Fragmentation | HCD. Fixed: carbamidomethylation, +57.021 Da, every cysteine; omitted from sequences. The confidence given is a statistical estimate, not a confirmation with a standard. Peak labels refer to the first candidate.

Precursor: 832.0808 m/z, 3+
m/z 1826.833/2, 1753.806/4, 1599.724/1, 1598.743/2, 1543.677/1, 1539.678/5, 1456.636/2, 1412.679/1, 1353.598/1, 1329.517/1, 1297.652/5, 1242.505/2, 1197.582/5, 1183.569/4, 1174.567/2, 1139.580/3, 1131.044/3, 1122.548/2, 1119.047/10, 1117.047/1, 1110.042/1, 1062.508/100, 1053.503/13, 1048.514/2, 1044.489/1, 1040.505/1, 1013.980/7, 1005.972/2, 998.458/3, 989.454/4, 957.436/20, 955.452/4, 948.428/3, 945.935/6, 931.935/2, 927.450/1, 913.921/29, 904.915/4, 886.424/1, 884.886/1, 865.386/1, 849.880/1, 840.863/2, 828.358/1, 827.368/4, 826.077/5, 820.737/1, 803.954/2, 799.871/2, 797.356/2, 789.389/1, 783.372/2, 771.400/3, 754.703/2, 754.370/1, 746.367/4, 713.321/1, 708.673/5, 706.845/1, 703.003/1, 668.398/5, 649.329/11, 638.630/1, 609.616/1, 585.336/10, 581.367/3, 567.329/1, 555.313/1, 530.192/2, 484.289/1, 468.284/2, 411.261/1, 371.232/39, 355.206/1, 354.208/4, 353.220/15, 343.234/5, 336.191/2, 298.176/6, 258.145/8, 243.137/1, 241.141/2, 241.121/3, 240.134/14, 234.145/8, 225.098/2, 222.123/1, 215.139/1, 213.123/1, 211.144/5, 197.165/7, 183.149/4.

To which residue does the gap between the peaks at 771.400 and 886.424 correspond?
The spacing comes out at 115.024. That corresponds to aspartate (D), residue mass 115.027.

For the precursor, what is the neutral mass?
Neutral mass = 3 × (m/z − 1.00728) = 2493.221 Da.

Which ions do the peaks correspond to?
234.145 -> y2 +SK | 484.289 -> y4 +LH | 585.336 -> y5 +T | 771.400 -> y7 +AD | 886.424 -> y8 +D | 1139.580 -> y10 +PR | 1297.652 -> y12 +SA | 649.329 -> y12++ | 1412.679 -> y13 +D | 706.845 -> y13++ | 1598.743 -> y15 +GE | 799.871 -> y15++ | 865.386 -> y16++ +M | 1826.833 -> y17 +P | 913.921 -> y17++ | 957.436 -> y18++ +S | 1013.980 -> y19++ +L | 708.673 -> y20+++ +P | 1119.047 -> y21++ +I | 746.367 -> y21+++ | 1183.569 -> y22++ +E | 258.145 -> b2 +KE | 371.232 -> b3 +I | 468.284 -> b4 +P | 581.367 -> b5 +L | 668.398 -> b6 +S | 1197.582 -> b11 | 955.452 -> b18++ | 1005.972 -> b19++ +T | 1062.508 -> b20++ +L | 1131.044 -> b21++ +H | 1174.567 -> b22++ +S | 567.329 -> y5-H2O | 754.370 -> y7-NH3 | 1122.548 -> y10-NH3 | 904.915 -> y17-H2O++ | 948.428 -> y18-H2O++ | 1110.042 -> y21-H2O++ | 240.134 -> b2-H2O | 241.121 -> b2-NH3 | 353.220 -> b3-H2O | 1053.503 -> b20-H2O++ | 343.234 -> a3 | 826.077 -> p-H2O+++ | 183.149 -> IP-CO internal | 211.144 -> IP internal | 215.139 -> TL internal | 225.098 -> HS internal | 298.176 -> PLS internal | 411.261 -> IPLS internal | 530.192 -> PMGED internal

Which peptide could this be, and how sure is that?
KEIPLSPMGEDSAPRDADTLHSK, probability 99%